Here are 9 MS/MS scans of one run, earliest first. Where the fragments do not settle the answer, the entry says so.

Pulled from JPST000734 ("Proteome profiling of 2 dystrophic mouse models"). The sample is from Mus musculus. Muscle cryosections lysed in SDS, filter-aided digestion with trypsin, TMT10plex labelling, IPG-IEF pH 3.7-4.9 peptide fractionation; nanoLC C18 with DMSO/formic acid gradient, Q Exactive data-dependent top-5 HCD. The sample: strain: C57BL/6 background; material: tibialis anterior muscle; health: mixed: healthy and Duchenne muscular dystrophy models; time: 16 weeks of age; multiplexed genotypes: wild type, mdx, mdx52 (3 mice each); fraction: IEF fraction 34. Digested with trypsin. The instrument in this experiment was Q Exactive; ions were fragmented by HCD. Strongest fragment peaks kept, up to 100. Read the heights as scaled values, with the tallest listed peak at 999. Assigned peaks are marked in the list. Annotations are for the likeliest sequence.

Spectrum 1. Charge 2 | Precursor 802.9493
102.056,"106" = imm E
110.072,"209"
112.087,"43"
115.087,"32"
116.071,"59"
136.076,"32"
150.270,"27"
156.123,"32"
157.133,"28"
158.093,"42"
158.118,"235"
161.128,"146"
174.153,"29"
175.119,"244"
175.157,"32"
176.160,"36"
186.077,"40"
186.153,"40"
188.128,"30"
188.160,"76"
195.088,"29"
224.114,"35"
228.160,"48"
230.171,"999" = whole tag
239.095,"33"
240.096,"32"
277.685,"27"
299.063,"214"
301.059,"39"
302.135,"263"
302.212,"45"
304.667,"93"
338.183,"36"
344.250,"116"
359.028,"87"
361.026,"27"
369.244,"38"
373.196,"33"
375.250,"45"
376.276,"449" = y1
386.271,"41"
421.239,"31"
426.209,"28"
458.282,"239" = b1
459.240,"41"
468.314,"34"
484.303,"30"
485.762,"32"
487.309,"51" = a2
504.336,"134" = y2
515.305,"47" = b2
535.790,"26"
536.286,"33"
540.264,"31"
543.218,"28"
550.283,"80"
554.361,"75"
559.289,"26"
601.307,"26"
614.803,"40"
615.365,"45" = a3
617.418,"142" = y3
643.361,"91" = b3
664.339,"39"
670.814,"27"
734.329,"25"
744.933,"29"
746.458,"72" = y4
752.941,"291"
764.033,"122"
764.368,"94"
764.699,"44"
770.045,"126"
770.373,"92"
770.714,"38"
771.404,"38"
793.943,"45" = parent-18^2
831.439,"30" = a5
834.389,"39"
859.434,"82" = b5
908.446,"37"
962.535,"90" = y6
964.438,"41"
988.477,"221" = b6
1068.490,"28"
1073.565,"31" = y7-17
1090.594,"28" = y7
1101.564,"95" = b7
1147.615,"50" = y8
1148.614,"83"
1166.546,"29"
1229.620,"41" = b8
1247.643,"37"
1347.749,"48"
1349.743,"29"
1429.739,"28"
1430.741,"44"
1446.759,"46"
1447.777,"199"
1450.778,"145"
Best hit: [+229.1629]-K[+100.0160]GQSEEIQK[+229.1629] (highly likely)
Calculated monoisotopic mass: 1603.8823 Da
Mass error: +1.1 ppm
Organism: Mus musculus

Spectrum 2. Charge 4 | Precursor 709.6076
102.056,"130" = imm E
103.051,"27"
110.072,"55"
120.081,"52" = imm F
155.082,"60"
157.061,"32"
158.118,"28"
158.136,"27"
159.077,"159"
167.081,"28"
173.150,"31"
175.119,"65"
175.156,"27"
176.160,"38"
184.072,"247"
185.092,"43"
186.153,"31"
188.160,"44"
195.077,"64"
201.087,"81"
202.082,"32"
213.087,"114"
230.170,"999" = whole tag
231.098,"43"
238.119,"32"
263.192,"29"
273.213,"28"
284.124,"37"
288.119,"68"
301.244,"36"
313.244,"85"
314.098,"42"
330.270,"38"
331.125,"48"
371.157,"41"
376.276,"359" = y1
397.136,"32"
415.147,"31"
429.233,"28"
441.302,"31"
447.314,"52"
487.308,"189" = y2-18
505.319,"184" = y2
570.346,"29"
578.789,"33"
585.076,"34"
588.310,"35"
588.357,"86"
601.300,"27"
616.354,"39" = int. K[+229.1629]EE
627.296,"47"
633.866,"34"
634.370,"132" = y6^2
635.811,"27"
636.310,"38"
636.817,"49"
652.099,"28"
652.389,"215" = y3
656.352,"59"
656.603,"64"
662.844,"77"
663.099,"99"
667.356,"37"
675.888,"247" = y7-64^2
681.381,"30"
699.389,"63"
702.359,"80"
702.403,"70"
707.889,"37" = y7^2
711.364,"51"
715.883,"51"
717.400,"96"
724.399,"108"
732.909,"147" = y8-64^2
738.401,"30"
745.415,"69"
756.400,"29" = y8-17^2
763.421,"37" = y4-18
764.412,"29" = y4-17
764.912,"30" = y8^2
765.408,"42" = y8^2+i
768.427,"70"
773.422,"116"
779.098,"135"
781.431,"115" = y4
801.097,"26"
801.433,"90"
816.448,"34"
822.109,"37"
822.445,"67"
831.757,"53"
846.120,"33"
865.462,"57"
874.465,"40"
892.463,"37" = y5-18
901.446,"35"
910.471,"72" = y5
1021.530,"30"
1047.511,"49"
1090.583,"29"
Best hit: [+229.1629]-SAETEK[+100.0160]EMANM[+15.9949]K[+229.1629]EEFEK[+229.1629] with an M+1 precursor (more likely than not); [+229.1629]-SAETEK[+100.0160]EM[+15.9949]ANMK[+229.1629]EEFEK[+229.1629] with an M+1 precursor (less likely)
Same sequence; the site is what is uncertain.
Organism: Mus musculus

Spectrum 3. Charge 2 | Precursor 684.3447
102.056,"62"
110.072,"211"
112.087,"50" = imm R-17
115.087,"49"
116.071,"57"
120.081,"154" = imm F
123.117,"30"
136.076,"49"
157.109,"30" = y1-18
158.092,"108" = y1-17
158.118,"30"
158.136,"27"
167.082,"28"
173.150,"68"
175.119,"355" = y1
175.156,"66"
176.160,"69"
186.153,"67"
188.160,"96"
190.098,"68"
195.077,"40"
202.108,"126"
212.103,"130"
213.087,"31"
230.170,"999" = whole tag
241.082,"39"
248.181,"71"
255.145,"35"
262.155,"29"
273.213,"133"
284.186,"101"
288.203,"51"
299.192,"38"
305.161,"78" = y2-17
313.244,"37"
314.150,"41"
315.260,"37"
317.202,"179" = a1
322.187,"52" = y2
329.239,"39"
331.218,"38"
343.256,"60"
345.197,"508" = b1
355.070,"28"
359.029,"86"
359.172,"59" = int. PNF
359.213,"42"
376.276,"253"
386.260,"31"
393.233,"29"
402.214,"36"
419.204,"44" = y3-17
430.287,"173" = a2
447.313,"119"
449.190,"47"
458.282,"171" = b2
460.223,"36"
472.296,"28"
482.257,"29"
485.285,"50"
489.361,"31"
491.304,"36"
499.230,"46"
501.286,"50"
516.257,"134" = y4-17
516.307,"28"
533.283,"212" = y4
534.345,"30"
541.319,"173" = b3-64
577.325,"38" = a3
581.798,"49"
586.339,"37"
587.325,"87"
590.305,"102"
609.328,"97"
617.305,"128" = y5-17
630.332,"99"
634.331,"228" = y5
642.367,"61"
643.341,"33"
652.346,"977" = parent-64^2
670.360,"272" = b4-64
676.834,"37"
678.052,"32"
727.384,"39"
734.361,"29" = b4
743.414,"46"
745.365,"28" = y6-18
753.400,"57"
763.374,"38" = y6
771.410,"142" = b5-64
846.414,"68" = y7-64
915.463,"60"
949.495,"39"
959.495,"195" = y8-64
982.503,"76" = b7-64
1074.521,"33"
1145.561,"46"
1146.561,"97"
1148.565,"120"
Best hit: [+229.1629]-DLM[+15.9949]Q[+0.9840]TPNFR (almost certain)
Calculated monoisotopic mass: 1366.6754 Da
Mass error: -0.4 ppm
Organism: Mus musculus

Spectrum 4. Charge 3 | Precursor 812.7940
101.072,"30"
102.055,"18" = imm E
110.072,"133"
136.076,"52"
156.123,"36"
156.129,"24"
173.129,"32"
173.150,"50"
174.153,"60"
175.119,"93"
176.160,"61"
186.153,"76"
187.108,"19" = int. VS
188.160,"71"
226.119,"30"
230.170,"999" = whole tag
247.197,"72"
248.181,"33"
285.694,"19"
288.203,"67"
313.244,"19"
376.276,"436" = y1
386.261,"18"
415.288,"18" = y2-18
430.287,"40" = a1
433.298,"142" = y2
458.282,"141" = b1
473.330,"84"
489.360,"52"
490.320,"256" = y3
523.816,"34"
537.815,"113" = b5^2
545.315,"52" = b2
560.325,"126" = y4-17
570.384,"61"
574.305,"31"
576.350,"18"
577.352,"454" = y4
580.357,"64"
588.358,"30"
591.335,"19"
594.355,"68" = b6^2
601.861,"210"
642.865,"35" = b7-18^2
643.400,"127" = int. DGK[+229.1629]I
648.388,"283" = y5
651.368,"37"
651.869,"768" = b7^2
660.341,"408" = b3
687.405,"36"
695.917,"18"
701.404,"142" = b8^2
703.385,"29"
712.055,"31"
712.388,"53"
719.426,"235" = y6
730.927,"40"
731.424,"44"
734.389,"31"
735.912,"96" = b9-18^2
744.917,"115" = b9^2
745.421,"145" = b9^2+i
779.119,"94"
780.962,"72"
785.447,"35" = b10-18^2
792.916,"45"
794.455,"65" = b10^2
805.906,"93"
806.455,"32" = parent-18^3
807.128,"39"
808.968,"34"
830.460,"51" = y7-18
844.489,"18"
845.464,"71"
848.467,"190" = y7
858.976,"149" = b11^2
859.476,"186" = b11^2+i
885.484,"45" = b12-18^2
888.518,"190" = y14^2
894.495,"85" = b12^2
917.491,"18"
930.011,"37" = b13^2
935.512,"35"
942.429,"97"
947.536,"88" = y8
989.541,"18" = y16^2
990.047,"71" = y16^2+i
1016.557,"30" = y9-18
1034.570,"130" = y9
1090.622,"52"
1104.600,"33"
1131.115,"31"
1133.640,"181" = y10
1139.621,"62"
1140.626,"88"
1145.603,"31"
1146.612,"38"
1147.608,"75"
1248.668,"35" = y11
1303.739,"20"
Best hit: [+229.1629]-K[+100.0160]SDGK[+229.1629]IDVSVEAASGGK[+229.1629] with an M+1 precursor (highly likely)
Calculated monoisotopic mass: 2434.3524 Da
Organism: Mus musculus

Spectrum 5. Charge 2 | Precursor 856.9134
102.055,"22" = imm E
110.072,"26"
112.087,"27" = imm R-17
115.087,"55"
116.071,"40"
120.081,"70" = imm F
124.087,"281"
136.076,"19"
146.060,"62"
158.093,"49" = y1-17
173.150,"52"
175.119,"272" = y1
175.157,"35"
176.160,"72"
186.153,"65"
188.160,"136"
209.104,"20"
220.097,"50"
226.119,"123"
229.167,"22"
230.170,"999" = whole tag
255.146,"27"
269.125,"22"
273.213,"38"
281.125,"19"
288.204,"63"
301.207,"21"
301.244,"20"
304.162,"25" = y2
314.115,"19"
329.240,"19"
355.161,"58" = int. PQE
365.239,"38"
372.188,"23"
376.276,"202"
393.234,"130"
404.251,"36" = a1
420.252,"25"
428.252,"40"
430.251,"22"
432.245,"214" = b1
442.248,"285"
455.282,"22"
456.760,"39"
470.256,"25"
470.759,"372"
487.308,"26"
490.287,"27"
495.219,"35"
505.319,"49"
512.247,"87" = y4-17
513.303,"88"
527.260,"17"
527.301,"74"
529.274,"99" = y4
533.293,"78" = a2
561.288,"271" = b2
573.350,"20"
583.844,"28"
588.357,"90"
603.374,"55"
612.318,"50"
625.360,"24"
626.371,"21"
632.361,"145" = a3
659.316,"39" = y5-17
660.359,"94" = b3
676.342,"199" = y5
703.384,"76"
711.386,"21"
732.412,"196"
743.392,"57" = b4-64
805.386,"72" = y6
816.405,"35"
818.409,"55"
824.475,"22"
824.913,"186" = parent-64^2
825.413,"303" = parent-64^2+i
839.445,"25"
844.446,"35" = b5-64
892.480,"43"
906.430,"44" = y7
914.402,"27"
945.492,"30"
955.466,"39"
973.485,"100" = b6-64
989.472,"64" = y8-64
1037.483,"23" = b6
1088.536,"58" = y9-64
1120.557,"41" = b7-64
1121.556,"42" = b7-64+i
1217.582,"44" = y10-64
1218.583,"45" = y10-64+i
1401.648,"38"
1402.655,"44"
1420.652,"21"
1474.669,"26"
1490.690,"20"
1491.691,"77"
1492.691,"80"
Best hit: [+229.1629]-W[+15.9949]EVM[+15.9949]TEFPQER (highly likely)
Calculated monoisotopic mass: 1711.8079 Da
Mass error: +2.6 ppm
Organism: Mus musculus

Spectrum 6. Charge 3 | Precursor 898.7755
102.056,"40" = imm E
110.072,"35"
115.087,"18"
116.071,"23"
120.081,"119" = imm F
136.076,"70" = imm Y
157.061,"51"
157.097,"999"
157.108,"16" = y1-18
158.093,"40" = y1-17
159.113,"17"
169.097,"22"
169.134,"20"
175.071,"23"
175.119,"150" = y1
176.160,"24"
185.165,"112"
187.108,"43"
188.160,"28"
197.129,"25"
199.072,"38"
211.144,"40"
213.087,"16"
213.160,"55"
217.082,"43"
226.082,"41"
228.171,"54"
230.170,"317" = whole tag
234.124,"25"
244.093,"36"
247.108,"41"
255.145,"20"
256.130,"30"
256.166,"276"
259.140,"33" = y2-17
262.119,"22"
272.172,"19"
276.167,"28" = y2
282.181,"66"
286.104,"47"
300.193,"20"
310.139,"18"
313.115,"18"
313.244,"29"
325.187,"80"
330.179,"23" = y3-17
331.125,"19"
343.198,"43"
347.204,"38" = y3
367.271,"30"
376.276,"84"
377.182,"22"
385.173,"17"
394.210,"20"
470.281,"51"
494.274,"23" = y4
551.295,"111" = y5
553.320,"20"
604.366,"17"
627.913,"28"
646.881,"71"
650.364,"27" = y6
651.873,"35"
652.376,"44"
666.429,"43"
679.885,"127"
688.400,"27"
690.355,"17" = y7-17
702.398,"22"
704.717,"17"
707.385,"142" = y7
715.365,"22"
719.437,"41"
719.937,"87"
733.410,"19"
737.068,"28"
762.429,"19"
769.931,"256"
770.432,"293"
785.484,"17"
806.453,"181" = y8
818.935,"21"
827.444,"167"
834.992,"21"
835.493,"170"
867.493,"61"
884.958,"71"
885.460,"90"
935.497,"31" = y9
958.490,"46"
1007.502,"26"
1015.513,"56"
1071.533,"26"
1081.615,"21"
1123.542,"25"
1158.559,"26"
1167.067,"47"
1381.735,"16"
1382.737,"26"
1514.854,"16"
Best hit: [+229.1629]-LVSSENFDDYMK[+100.0160]EVGVGFATR with an M+1 precursor (about even)

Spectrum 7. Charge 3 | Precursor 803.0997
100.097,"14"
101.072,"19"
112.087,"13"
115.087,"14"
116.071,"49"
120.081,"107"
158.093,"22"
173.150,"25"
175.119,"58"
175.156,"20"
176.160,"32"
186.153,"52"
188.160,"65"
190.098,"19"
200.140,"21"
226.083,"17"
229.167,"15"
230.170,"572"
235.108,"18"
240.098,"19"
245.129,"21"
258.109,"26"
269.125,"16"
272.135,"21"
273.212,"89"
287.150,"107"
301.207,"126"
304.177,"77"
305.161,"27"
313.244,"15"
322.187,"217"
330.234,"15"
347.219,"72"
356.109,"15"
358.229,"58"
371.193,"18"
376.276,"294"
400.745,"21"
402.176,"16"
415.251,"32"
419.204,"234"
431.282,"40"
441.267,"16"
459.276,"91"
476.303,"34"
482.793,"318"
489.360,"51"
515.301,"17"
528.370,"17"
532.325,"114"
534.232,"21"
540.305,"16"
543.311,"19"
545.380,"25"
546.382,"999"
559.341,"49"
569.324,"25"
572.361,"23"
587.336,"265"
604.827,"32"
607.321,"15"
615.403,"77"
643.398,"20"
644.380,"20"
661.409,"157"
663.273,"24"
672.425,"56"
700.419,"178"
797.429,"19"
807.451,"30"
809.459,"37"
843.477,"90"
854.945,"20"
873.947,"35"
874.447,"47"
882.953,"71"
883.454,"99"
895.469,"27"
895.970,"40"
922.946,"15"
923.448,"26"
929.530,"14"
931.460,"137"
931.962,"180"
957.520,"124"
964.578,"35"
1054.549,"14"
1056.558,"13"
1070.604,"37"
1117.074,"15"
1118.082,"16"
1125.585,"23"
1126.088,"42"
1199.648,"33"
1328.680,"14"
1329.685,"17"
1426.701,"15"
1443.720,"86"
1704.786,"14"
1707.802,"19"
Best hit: none found

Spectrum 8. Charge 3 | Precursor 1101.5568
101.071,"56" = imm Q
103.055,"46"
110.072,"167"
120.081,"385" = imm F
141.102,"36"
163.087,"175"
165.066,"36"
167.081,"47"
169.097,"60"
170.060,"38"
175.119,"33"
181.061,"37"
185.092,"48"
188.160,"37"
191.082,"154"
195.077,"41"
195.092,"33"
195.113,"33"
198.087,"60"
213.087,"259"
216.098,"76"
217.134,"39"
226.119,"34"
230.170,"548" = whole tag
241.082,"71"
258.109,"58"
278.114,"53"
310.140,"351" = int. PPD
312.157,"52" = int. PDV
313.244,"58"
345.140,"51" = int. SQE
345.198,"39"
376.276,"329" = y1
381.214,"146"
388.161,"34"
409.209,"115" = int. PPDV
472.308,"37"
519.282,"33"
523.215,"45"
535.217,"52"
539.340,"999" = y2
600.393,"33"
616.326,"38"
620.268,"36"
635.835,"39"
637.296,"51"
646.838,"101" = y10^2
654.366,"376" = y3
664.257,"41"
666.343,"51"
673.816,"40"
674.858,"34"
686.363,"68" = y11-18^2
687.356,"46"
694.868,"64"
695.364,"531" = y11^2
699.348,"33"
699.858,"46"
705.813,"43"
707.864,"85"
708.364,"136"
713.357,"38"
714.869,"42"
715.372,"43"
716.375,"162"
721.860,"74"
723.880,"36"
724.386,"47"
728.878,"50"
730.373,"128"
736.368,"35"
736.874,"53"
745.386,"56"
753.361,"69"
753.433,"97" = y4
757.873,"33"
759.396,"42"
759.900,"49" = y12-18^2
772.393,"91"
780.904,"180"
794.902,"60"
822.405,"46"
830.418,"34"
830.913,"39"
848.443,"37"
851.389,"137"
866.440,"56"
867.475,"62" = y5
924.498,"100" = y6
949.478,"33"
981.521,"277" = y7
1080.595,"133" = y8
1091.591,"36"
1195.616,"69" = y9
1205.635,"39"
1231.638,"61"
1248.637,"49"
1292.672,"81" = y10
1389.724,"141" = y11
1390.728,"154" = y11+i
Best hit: [+229.1629]-FSQEEIK[+100.0160]NMWAAFPPDVGGNVDYK[+229.1629] with an M+2 precursor (less likely); [+229.1629]-FSQ[+0.9840]EEIK[+100.0160]NMWAAFPPDVGGNVDYK[+229.1629] with an M+1 precursor (less likely)
Either deamidation, or the instrument picked a heavier isotope.

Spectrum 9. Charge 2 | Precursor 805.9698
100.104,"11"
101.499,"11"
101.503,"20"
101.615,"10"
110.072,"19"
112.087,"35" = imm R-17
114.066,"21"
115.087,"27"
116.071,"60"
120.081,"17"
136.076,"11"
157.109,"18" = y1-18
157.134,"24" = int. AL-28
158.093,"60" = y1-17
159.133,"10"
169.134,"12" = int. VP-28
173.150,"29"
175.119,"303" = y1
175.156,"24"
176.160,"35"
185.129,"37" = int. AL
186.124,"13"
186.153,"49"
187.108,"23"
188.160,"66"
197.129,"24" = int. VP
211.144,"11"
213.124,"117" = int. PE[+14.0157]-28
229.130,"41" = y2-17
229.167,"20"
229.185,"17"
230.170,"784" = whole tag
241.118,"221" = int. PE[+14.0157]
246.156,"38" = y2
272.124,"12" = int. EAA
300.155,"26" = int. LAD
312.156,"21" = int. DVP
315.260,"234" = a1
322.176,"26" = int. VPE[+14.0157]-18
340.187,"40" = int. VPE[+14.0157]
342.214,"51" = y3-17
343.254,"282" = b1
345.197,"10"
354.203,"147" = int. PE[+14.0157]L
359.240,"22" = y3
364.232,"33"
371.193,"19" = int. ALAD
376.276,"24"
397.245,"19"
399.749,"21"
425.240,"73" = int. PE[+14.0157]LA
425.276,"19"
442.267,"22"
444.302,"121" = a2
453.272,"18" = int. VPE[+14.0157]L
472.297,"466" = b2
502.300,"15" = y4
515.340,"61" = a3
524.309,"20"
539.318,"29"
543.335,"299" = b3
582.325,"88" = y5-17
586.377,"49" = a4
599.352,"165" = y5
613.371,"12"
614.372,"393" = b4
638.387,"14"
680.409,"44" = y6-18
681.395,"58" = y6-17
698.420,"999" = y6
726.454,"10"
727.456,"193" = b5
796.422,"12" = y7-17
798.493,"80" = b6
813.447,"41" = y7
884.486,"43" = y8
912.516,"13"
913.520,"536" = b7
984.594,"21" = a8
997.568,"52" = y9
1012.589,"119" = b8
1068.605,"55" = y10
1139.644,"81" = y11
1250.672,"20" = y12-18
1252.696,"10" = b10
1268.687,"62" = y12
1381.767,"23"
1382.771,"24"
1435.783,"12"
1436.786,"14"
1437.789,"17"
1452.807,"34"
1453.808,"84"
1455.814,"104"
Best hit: [+229.1629]-LEAALADVPE[+14.0157]LAR (highly likely)
Calculated monoisotopic mass: 1609.9242 Da
Mass error: +0.5 ppm